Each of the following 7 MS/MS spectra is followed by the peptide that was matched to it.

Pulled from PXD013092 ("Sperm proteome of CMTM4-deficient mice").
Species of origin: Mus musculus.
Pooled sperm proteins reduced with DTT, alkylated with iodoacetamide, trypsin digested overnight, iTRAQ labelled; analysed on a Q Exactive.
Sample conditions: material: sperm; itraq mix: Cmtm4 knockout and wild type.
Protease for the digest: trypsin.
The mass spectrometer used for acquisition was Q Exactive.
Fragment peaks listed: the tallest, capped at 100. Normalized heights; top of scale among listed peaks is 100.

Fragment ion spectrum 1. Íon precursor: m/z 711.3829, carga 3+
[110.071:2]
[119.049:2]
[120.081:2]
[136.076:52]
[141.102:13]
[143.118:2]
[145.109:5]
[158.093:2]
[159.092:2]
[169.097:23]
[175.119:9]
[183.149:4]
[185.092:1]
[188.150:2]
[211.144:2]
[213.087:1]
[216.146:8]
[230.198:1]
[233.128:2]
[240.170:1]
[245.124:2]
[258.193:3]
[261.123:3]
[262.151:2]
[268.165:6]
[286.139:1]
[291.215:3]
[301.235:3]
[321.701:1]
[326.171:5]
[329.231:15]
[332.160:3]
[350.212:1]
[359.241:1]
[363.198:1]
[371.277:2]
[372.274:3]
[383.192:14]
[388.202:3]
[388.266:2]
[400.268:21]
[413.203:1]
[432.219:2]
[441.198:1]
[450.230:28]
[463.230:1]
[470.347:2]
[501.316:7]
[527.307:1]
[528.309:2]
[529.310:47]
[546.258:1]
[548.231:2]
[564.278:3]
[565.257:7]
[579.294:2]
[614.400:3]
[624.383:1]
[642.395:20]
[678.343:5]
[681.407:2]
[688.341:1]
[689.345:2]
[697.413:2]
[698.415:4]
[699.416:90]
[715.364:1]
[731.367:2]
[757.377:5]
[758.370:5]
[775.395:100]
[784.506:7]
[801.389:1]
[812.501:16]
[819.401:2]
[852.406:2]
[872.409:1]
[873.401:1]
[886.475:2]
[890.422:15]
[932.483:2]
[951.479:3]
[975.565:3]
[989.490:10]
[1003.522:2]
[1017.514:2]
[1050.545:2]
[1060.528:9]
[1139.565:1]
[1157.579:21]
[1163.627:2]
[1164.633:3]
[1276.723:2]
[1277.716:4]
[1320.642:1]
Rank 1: (+144.10)-AIAELGIYPAVDPLDSTSR
Reliability: 0.99
Precursor error: -0.7 ppm
Bond coverage: 18 of 18
Protein: ATP synthase F(1) complex catalytic subunit beta, mitochondrial (Atp5f1b, P56480)
Order not fixed by the main ion series: none
Explained peaks:
y_1 175.119
y_2 262.151
y_3 363.198
y_4 450.230
y_5 565.257
y_6 678.343
y_7 775.395
y_7²⁺ 388.202
y_8 890.422
y_9 989.490
y_10 1060.528
y_11 1157.579
y_11²⁺ 579.294
y_12 1320.642
b_1 216.146
b_2 329.231
b_3 400.268
b_4 529.310
b_5 642.395
b_6 699.416
b_7 812.501
b_8 975.565
y_1-NH3 158.093
y_2-NH3 245.124
y_4-H2O 432.219
y_5-NH3 548.231
y_7-H2O 757.377
y_7-NH3 758.370
y_8-H2O 872.409
y_8-NH3 873.401
y_11-H2O 1139.565
b_5-H2O 624.383
b_6-H2O 681.407
a_1 188.150
a_2 301.235
a_3 372.274
a_4 501.316
a_5 614.400
a_7 784.506
PA-CO internal 141.102
PA internal 169.097
PL-CO internal 183.149
DP-CO internal 185.092
PL internal 211.144
DP internal 213.087
YP-CO internal 233.128
YP internal 261.123
PAV internal 268.165
AVD internal 286.139
DPL internal 326.171
YPA internal 332.160
PAVD internal 383.192
PLDS internal 413.203
DPLD internal 441.198
Imm-Y 136.076
cleaved tag 145.109

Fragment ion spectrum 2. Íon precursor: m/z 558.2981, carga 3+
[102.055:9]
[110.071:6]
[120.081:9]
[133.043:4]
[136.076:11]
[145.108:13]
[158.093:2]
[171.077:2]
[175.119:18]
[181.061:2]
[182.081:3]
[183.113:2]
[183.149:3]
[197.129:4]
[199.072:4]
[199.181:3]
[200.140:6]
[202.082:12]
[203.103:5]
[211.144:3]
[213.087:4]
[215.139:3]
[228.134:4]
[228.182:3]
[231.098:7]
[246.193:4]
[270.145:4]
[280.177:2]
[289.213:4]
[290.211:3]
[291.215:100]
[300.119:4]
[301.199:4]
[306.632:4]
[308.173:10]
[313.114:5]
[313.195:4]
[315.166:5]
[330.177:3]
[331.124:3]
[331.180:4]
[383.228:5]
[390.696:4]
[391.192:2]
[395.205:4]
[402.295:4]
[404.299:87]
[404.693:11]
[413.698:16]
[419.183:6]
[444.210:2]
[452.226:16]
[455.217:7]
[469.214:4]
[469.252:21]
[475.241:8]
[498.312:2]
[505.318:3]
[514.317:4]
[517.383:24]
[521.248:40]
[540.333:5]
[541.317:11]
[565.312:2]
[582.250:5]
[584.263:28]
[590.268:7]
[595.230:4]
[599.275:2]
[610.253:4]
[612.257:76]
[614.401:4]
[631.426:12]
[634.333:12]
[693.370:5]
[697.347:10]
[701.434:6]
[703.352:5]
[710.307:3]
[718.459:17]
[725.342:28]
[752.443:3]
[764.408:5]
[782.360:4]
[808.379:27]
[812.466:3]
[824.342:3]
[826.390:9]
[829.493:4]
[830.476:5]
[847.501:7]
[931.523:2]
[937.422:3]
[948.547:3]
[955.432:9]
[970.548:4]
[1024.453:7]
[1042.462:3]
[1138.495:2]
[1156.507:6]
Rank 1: (+144.10)-YSGC(+57.02)LTESNLIK(+144.10)
Reliability: 0.99
Precursor error: -1.2 ppm
Bond coverage: 11 of 11
Protein: Protein-glutamine gamma-glutamyltransferase 2 (Tgm2, P21981)
Order not fixed by the main ion series: none
Explained peaks:
y_1 291.215
y_2 404.299
y_3 517.383
y_4 631.426
y_5 718.459
y_6 847.501
y_7 948.547
b_1 308.173
b_2 395.205
b_3 452.226
b_4 612.257
b_5 725.342
b_6 826.390
b_7 955.432
b_8 1042.462
b_9 1156.507
y_4-NH3 614.401
y_5-NH3 701.434
y_6-H2O 829.493
y_6-NH3 830.476
y_7-NH3 931.523
b_6-H2O 808.379
b_7-H2O 937.422
b_8-H2O 1024.453
b_9-H2O 1138.495
a_1 280.177
a_4 584.263
a_5 697.347
LT-H2O internal 197.129
NL-CO internal 200.140
SN internal 202.082
TE-CO internal 203.103
TE-H2O internal 213.087
LT internal 215.139
NL internal 228.134
TE internal 231.098
ESN-H2O internal 313.114
SNL internal 315.166
ESN internal 331.124
ESNL internal 444.210
Imm-E 102.055
Imm-C(cam) 133.043
Imm-Y 136.076
cleaved tag 145.108

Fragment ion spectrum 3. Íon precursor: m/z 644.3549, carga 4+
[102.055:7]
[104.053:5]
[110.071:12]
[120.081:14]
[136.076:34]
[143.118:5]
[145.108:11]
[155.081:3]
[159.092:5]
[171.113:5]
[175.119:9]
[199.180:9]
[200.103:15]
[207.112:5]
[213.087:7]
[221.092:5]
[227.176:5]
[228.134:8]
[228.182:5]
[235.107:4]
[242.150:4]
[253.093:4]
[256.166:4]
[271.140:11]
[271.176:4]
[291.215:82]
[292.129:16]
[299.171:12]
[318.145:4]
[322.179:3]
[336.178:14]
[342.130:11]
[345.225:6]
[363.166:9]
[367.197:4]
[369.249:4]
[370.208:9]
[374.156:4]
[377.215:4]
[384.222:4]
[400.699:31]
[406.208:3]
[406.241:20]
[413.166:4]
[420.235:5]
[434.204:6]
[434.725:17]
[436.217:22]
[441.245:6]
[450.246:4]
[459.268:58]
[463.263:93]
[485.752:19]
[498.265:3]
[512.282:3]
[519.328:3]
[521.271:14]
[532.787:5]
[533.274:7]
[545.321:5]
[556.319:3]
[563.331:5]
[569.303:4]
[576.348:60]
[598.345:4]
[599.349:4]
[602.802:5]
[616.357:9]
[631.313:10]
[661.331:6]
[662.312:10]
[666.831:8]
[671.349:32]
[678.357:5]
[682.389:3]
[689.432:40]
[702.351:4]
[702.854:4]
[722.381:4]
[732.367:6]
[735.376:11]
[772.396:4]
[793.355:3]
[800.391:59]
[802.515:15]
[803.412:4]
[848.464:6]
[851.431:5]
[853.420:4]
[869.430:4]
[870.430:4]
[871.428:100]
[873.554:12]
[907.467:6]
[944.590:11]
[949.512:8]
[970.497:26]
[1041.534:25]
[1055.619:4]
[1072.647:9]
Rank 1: (+144.10)-SINPDEAVAYGAAVQAAILIGDK(+144.10)
Reliability: 0.99
Precursor error: -1.5 ppm
Bond coverage: 17 of 22
Order not fixed by the main ion series: S1-I2, Y10-V14
Explained peaks:
y_1 291.215
y_2 406.241
y_3 463.263
y_4 576.348
y_5 689.432
y_6 802.515
y_7 873.554
y_8 944.590
y_9 1072.647
b_2 345.225
b_3 459.268
b_4 556.319
b_5 671.349
b_6 800.391
b_7 871.428
b_8 970.497
b_9 1041.534
y_9-NH3 1055.619
b_7-H2O 853.420
a_6 772.396
AV-CO internal 143.118
AV internal 171.113
IL-CO internal 199.180
QA internal 200.103
AY-CO internal 207.112
PD internal 213.087
YG internal 221.092
IL internal 227.176
IN internal 228.134
AY internal 235.107
AVA internal 242.150
AAI internal 256.166
QAA internal 271.140
AYG internal 292.129
AVQ internal 299.171
PDE internal 342.130
AYGA internal 363.166
AAIL internal 369.249
AAVQ internal 370.208
QAAI internal 384.222
PDEA internal 413.166
Imm-E 102.055
Imm-Y 136.076
cleaved tag 145.108

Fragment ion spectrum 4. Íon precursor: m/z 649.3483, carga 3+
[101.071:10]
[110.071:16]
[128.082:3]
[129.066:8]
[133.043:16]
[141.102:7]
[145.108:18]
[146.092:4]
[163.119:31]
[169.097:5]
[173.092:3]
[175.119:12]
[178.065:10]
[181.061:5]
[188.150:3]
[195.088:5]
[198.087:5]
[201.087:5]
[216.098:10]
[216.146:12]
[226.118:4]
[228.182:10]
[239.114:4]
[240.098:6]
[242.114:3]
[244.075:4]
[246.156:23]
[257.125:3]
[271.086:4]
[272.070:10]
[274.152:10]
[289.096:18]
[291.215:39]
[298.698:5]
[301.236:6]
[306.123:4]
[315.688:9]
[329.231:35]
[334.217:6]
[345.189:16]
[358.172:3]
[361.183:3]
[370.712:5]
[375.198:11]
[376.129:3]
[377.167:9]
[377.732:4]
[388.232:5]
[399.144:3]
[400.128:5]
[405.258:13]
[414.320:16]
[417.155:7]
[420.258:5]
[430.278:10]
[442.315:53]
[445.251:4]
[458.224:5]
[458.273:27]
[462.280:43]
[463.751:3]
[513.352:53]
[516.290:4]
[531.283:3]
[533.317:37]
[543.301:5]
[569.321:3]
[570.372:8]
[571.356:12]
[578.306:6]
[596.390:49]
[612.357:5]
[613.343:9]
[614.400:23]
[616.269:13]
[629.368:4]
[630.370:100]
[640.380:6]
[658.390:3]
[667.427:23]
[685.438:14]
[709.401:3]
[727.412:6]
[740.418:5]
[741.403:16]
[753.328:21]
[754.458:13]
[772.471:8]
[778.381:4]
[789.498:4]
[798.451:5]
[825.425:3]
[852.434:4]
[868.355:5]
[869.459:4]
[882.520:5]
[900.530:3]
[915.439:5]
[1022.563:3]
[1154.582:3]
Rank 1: (+144.10)-ALLATASQC(+57.02)QQPAGNK(+144.10)
Reliability: 0.99
Precursor error: -3.3 ppm
Bond coverage: 13 of 15
Protein: Adenylyl cyclase-associated protein 1 (Cap1, P40124)
Order not fixed by the main ion series: C9-Q11
Explained peaks:
y_1 291.215
y_2 405.258
y_3 462.280
y_4 533.317
y_5 630.370
y_5²⁺ 315.688
b_1 216.146
b_2 329.231
b_3 442.315
b_4 513.352
b_5 614.400
b_6 685.438
b_7 772.471
b_8 900.530
y_2-NH3 388.232
y_3-NH3 445.251
y_4-NH3 516.290
y_5-NH3 613.343
y_6-NH3 741.403
y_7-NH3 869.459
b_5-H2O 596.390
b_6-H2O 667.427
b_7-H2O 754.458
b_8-H2O 882.520
a_1 188.150
a_2 301.236
a_3 414.320
AG internal 129.066
PA-CO internal 141.102
PA internal 169.097
AT internal 173.092
SQ-H2O internal 198.087
SQ internal 216.098
QP internal 226.118
QQ internal 257.125
QC(+57.02) internal 289.096
SQC(+57.02) internal 376.129
QC(+57.02)Q internal 417.155
Imm-Q 101.071
Imm-C(cam) 133.043
cleaved tag 145.108

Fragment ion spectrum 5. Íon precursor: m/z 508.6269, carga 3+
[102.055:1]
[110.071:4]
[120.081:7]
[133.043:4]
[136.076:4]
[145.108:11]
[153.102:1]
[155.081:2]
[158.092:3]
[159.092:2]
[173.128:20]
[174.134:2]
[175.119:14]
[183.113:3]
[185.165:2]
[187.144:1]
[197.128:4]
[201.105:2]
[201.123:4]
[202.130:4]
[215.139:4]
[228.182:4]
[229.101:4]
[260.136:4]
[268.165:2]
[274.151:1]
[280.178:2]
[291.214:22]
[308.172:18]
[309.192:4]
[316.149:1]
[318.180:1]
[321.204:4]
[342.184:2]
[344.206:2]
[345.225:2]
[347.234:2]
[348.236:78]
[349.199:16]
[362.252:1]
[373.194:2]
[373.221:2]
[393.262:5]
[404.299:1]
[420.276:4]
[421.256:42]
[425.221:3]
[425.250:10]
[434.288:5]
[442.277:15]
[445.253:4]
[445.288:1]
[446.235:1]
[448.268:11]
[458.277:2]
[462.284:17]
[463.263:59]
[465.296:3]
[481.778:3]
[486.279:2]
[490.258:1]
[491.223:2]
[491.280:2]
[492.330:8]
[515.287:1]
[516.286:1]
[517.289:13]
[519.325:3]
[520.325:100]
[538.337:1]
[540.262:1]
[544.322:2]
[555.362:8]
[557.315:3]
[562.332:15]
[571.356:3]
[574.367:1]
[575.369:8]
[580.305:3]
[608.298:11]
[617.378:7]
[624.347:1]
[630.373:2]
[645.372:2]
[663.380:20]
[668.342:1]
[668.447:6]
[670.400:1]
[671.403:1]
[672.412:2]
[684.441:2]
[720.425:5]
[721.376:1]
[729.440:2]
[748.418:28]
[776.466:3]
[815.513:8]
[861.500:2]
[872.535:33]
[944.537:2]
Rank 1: (+144.10)-YIVPMITVDGK(+144.10)
Reliability: 0.99
Precursor error: -5.5 ppm
Bond coverage: 10 of 10
Protein: Aldo-keto reductase family 1 member A1 (Akr1a1, Q9JII6)
Order not fixed by the main ion series: none
Explained peaks:
y_1 291.214
y_2 348.236
y_3 463.263
y_4 562.332
y_5 663.380
y_6 776.466
b_1 308.172
b_2 421.256
b_3 520.325
b_4 617.378
b_5 748.418
b_6 861.500
y_3-H2O 445.253
y_3-NH3 446.235
y_4-H2O 544.322
y_5-H2O 645.372
b_7-H2O 944.537
a_1 280.178
a_2 393.262
a_3 492.330
a_5 720.425
TV-CO internal 173.128
TV-H2O internal 183.113
IT-CO internal 187.144
VP internal 197.128
PM-CO internal 201.105
TV internal 201.123
IT internal 215.139
PM internal 229.101
TVD internal 316.149
PMI internal 342.184
Imm-Y 136.076
cleaved tag 145.108

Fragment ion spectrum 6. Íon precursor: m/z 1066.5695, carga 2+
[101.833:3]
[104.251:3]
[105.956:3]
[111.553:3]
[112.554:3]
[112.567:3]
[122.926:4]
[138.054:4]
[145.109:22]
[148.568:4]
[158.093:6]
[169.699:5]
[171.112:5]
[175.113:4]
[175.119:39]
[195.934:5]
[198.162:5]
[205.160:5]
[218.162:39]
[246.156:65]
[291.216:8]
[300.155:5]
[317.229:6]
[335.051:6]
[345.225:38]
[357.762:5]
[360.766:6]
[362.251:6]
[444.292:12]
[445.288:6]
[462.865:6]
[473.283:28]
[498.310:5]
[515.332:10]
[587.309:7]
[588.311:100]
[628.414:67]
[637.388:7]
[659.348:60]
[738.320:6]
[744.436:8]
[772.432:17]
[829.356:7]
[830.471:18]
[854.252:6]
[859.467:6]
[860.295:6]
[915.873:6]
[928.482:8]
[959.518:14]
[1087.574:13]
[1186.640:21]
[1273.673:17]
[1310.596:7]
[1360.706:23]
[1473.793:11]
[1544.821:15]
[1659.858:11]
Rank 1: (+144.10)-TVQDALSSVQESDIAVVAR
Reliability: 0.99
Precursor error: +0.1 ppm
Bond coverage: 15 of 18
Protein: Apolipoprotein C-III (Apoc3, P33622)
Order not fixed by the main ion series: S12-D13, V16-A18
Explained peaks:
y_1 175.119
y_4 444.292
y_5 515.332
y_6 628.414
y_8 830.471
y_9 959.518
y_10 1087.574
y_11 1186.640
y_12 1273.673
y_13 1360.706
y_14 1473.793
y_15 1544.821
y_16 1659.858
b_1 246.156
b_2 345.225
b_3 473.283
b_4 588.311
b_5 659.348
b_6 772.432
b_7 859.467
y_1-NH3 158.093
y_5-NH3 498.310
b_8-H2O 928.482
a_1 218.162
a_2 317.229
a_3 445.288
a_6 744.436
AV internal 171.112
DAL internal 300.155
cleaved tag 145.109

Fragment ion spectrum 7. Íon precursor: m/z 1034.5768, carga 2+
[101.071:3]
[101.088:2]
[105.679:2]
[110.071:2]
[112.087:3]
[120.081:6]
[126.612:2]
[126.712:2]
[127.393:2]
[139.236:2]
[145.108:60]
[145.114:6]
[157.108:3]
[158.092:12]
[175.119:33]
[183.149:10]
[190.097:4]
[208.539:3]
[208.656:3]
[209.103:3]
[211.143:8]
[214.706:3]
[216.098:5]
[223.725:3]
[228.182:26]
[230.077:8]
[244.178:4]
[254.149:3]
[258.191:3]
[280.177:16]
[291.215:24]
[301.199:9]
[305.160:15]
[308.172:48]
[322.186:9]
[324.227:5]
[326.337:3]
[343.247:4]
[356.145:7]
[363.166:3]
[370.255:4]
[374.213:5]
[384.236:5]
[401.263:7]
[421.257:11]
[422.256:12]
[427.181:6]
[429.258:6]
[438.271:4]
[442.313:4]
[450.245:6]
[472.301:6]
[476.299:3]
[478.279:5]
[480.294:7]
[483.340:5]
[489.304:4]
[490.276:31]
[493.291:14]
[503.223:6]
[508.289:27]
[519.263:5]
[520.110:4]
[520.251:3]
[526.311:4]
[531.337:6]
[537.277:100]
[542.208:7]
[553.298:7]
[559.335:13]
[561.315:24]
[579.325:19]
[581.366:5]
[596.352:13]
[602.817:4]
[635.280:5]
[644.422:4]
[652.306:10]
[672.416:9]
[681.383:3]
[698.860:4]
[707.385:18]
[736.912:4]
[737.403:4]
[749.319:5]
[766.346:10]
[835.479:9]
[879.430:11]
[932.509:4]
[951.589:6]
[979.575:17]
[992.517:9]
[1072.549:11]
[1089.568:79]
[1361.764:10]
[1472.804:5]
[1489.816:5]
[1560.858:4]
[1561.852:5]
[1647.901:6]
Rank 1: (+144.10)-YLSAQK(+144.10)PLLNDSQFR
Reliability: 0.99
Precursor error: +1.6 ppm
Bond coverage: 14 of 14
Protein: Carnitine O-palmitoyltransferase 2, mitochondrial (Cpt2, P52825)
Order not fixed by the main ion series: none
Explained peaks:
y_1 175.119
y_2 322.186
y_3 450.245
y_4 537.277
y_5 652.306
y_6 766.346
y_7 879.430
y_8 992.517
y_9 1089.568
y_10 1361.764
y_10²⁺ 681.383
y_11 1489.816
y_12 1560.858
y_13 1647.901
b_1 308.172
b_2 421.257
b_3 508.289
b_4 579.325
b_5 707.385
b_6 979.575
y_1-H2O 157.108
y_1-NH3 158.092
y_2-NH3 305.160
y_4-H2O 519.263
y_4-NH3 520.251
y_5-NH3 635.280
y_6-NH3 749.319
y_9-NH3 1072.549
y_11-NH3 1472.804
b_3-H2O 490.276
b_4-H2O 561.315
a_1 280.177
a_3 480.294
a_6 951.589
PL-CO internal 183.149
PL internal 211.143
SQ internal 216.098
ND internal 230.077
PLL internal 324.227
SQF internal 363.166
K(+144.10)P internal 370.255
QK(+144.10) internal 401.263
PLLN internal 438.271
AQK(+144.10) internal 472.301
K(+144.10)PL internal 483.340
PLLND internal 553.298
SAQK(+144.10) internal 559.335
Imm-Q 101.071
Imm-R-NH3 112.087
Imm-F 120.081
cleaved tag 145.108
y_12 iso1 1561.852